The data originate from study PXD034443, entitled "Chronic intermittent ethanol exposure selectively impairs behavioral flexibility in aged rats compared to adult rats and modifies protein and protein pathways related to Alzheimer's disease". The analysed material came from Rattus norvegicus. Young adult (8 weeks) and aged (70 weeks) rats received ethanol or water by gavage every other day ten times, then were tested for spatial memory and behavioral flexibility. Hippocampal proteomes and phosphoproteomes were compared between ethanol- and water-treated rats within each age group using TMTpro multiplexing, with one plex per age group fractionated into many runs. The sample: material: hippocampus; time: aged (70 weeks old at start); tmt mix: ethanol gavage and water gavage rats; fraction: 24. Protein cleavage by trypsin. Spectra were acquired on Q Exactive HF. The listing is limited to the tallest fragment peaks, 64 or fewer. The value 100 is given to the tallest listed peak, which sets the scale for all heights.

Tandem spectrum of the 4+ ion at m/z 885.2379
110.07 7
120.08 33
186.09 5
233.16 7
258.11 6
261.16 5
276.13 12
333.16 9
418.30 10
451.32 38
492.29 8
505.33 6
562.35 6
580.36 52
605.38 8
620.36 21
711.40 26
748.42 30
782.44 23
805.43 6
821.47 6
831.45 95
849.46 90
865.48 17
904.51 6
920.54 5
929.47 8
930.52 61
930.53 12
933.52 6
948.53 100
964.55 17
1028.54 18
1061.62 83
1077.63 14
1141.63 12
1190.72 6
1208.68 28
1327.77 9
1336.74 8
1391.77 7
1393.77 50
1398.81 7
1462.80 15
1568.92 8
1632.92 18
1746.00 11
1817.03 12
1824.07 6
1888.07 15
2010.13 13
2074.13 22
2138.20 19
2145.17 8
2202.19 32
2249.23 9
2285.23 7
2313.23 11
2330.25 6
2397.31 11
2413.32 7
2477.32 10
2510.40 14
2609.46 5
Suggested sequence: [+304.2071]-LSDQTVLFQGAGEAALGIAHLIVM[+15.9949]AMEK[+304.2071]
Confidence: 99%
Mods: a TMTpro tag on the N-terminus, oxidation on M24 and a TMTpro tag on K28 | Cleavages seen: 24 of 27 | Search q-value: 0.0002 | Protein: NADP-dependent malic enzyme (Me1, P13697) | Taxon: Rattus norvegicus | Order not fixed by the main ion series: G12-E13, G17-I18, H20-L21
Peak annotations: Imm-H at 110.07; Imm-F at 120.08; QG internal at 186.09; LF-CO internal at 233.16; AGE internal at 258.11; LF internal at 261.16; FQ internal at 276.13; FQG internal at 333.16; b1 at 418.30; y1 at 451.32; b2 at 505.33; y2-H2O at 562.35; y2 at 580.36; b3 at 620.36; y3 at 711.40; b4 at 748.42; y4 at 782.44; a5 at 821.47; b5-H2O at 831.45; b5 at 849.46; y5-CH4SO at 865.48; y5 at 929.47; b6-H2O at 930.52; b6 at 948.53; y6-CH4SO at 964.55; y6 at 1028.54; b7 at 1061.62; y7-CH4SO at 1077.63; y7 at 1141.63; b8 at 1208.68; y9-CH4SO at 1327.77; b9 at 1336.74; y9 at 1391.77; b10 at 1393.77; y10-CH4SO at 1398.81; y10 at 1462.80; y12-CH4SO at 1568.92; y12 at 1632.92; y13 at 1746.00; y14 at 1817.03; y15-CH4SO at 1824.07; y15 at 1888.07; y17-CH4SO at 2010.13; y17 at 2074.13; y19-CH4SO at 2138.20; y18 at 2145.17; y19 at 2202.19; y20-NH3 at 2313.23; y20 at 2330.25; b21 at 2397.31; y21-CH4SO at 2413.32; y21 at 2477.32; b22 at 2510.40; b23 at 2609.46